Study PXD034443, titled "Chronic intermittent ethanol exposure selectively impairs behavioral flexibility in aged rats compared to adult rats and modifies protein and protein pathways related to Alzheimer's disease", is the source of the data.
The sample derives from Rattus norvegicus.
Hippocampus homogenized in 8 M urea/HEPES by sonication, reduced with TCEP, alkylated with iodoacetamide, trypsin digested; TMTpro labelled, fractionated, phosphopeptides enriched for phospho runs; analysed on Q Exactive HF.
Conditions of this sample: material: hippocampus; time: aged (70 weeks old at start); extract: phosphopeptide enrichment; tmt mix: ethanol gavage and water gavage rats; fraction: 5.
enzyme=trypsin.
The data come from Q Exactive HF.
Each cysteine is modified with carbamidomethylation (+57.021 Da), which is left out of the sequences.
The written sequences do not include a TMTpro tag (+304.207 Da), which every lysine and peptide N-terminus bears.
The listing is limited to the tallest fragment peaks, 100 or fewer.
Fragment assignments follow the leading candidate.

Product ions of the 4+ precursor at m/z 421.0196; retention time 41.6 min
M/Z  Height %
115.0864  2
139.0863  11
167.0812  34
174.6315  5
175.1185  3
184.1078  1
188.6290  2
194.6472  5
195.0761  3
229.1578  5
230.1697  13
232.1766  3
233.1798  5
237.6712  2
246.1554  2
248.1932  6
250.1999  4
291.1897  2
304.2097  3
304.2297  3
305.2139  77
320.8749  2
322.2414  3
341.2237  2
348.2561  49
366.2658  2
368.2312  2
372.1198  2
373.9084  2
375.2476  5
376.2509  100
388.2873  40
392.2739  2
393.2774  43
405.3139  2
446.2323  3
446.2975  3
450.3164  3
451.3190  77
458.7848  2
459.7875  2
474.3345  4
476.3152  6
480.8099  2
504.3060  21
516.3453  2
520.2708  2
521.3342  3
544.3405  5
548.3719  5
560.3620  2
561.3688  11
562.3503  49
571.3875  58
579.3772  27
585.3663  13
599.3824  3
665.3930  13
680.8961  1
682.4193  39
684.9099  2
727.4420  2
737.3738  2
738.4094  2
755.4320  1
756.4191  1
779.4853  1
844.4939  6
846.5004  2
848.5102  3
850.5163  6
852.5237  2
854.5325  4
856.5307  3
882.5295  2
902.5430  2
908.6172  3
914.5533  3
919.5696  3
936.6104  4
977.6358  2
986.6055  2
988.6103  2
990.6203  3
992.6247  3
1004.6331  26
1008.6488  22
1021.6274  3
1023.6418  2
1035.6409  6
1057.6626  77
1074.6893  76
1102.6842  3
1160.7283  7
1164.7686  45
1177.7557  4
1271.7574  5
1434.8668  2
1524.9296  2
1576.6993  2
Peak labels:
305.2139 whole tag
348.2561 a1+
376.2509 b1+
451.3190 y1+
476.3152 a2+
504.3060 b2+
561.3688 y2-H2O+
562.3503 y2-NH3+
579.3772 y2+
599.3824 int(KS(-h2o)P)
727.4420 y4-H2O+
908.6172 a3+
936.6104 b3+
988.6103 b4-NH3+
1074.6893 a5+
1102.6842 b5+
1160.7283 y5-NH3+
1177.7557 y5+
Top hit: AQKS(-h2o)PQK (85%) / something else (15%)
Mods: dehydration on S4
Elemental formula: C57[13C]21H132N14[15N]6O19
Calculated monoisotopic mass: 1680.0504 Da
Precursor error: -0.7 ppm
Backbone bonds with an ion: 5 of 6
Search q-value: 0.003
From protein: Band 4.1-like protein 1 (Epb41l1, Q9WTP0)
Position in protein: 83-89
Organism: Rattus norvegicus
Precursor neutral mass: 1680.049 Da
Residues whose order the peaks leave open: S4-P5